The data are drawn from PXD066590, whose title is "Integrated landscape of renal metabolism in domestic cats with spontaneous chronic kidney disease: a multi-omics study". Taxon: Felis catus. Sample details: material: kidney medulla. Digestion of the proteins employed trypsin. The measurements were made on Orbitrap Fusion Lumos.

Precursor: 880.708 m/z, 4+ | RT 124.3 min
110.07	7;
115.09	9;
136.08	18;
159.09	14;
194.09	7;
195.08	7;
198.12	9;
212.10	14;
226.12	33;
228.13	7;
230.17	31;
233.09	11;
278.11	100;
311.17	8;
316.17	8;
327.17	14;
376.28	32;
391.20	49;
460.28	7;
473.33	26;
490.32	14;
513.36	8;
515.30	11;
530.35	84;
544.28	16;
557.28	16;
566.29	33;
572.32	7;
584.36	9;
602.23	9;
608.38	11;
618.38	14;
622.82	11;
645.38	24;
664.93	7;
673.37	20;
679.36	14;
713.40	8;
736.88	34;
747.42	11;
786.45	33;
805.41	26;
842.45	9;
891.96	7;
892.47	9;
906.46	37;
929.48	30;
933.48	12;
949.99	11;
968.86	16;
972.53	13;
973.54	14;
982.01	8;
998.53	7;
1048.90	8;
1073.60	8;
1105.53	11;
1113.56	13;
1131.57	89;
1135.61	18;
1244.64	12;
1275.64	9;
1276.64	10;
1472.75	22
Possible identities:
#1 YNIVPEK[+229.1629]EESPFALDVQTVPQTC[+57.0215]DGPK[+229.1629] (confidence 0.90)
Calculated mass: 3518.8009 Da; Intensity explained: 60%; Backbone bonds with an ion: 10 of 26; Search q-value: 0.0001; Protein match: Alpha-2-macroglobulin (A2M, A0ABI7YCN6); Location: 1320-1346; Organism: Felis catus; Precursor neutral mass: 3518.803 Da
Peak labels: 376.28 -> y1; 473.33 -> y2; 530.35 -> y3; 645.38 -> y4; 805.41 -> y5; 906.46 -> y6; 1131.57 -> y8; 566.29 -> y8²⁺; 929.48 -> y15²⁺; 278.11 -> b2; 391.20 -> b3; 1113.56 -> y8-H2O; 557.28 -> y8-H2O²⁺; 198.12 -> int. PQ-CO; 226.12 -> int. PQ; 228.13 -> int. NI; 316.17 -> int. PFA; 327.17 -> int. PQT; 544.28 -> int. PFALD; 584.36 -> int. PEK[+229.1629]; 602.23 -> int. PQTC[+57.0215]D; 842.45 -> int. PEK[+229.1629]EE; 136.08 -> Imm-Y; 230.17 -> cleaved tag